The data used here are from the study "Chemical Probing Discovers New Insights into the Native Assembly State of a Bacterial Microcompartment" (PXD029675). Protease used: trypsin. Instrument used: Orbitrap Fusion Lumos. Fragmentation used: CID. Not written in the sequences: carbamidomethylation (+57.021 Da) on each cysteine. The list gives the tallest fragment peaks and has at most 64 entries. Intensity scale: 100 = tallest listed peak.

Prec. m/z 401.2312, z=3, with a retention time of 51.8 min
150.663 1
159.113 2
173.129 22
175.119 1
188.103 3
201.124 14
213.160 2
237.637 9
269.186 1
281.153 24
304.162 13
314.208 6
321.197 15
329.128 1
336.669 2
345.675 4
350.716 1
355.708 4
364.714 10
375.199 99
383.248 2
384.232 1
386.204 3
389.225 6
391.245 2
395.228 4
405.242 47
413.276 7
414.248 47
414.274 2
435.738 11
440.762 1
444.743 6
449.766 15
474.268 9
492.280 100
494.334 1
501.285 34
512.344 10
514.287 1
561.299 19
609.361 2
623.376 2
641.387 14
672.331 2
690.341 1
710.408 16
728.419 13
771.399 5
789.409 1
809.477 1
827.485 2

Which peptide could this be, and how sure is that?
* SLIVVESVAER - 99%

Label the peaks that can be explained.
- y9-18^2, 492.280
- y3, 375.199
- y9^2, 501.285
- y5^2, 281.153
- a2, 173.129
- y5, 561.299
- b7-18, 710.408
- b2, 201.124
- b6, 641.387
- y2, 304.162
- b7, 728.419
- y8-18^2, 435.738
- b5, 512.344
- y4^2, 237.637
- y4, 474.268
- b4, 413.276
- b3, 314.208
- y8^2, 444.743
- y7-18, 771.399
- p-18^3, 395.228
- y6^2, 345.675
- y7-18^2, 386.204
- y3^2, 188.103
- y6-18^2, 336.669
- int(IV), 213.160
- y6-18, 672.331
- b6-18, 623.376
- b8, 827.485
- y6, 690.341
- y7, 789.409
- b8-18, 809.477
- y1, 175.119
- b5-18, 494.334

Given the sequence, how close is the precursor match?
Since the calculated m/z is 401.2311, the error works out to +0.3 ppm.